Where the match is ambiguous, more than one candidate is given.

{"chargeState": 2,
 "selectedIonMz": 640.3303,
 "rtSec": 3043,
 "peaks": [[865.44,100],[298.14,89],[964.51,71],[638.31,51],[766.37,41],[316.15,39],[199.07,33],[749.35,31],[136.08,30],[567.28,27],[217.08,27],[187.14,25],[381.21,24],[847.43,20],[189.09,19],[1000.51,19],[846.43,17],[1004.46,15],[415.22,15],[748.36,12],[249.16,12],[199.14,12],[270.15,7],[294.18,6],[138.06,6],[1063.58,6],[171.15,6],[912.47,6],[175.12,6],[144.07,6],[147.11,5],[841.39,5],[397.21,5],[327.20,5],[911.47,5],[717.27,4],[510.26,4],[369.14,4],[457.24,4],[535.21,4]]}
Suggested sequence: DTVVVQAGESFK [99%]
Modifications: none | Calculated monoisotopic mass: 1278.6456 Da | Backbone bonds with an ion: 10 of 11 | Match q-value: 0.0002 | Source protein: Titin (Ttn, A2ASS6) | Protein positions: 24340-24351 | Organism: Mus musculus | Neutral mass: 1278.646 Da | Residues the ladder does not order: D1-T2
Marked peaks: y_1 = 147.11; internal VV-CO = 171.15; a_2 = 189.09; b_2-H2O = 199.07; internal VV = 199.14; b_2 = 217.08; y_2 = 294.18; b_3-H2O = 298.14; b_3 = 316.15; internal VVQ = 327.20; y_3 = 381.21; b_4-H2O = 397.21; b_4 = 415.22; y_4 = 510.26; y_5 = 567.28; y_6 = 638.31; y_7-H2O = 748.36; y_7-NH3 = 749.35; y_7 = 766.37; y_8-H2O = 847.43; y_8 = 865.44; y_9 = 964.51; y_10 = 1063.58

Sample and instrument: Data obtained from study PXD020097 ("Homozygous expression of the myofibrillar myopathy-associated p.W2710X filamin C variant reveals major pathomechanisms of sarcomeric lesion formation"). The specimen is from Mus musculus. The sample: material: soleus muscle fiber sarcoplasm, laser-microdissected; extract: tryptic digest. Enzymatic digestion was performed using trypsin. Acquisition was done on Q Exactive.